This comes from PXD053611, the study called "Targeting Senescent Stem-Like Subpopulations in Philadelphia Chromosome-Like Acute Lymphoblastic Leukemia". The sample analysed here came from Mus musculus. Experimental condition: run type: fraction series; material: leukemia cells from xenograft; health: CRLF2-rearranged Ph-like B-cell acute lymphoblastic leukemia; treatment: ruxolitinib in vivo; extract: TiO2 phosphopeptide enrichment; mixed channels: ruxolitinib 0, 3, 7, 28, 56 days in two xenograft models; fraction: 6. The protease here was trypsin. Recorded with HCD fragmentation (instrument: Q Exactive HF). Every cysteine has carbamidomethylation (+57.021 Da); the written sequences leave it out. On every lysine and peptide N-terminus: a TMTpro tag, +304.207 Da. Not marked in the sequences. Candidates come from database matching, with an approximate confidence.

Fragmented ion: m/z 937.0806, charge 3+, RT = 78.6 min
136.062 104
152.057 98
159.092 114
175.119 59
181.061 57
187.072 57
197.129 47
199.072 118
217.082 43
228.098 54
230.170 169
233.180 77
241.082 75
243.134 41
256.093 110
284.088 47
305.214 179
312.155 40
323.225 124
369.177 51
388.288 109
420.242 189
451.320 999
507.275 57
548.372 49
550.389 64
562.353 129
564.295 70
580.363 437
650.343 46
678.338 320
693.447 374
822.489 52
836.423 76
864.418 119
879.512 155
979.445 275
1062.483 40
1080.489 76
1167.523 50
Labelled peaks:
y1	451.32
y2	580.36
y3	693.45
y4	822.49
y5	879.51
b1	420.24
b2	507.28
b3	564.30
b4	678.34
b5	864.42
b6	979.45
b7	1080.49
b8	1167.52
y2-H2O	562.35
b7-H2O	1062.48
a4	650.34
a5	836.42
internal-EG	187.07
internal-DT-H2O	199.07
internal-DT	217.08
internal-EL	243.13
imm W	159.09
whole tag	305.21
Call: DSGNWDTSGS[Phospho]ELS[Phospho]EGELEK via the M+1 peak
ID confidence: 85%
Competing matches: DSGNWDTS[Phospho]GSELS[Phospho]EGELEK via the M+1 peak [5%]
Positional isomers that this scan does not fully resolve.
Chemical formula: C99[13C]14H178N24[15N]4O50P2
Share of listed intensity explained: 75%
Bond coverage: 13 of 18
Protein's organism: Mus musculus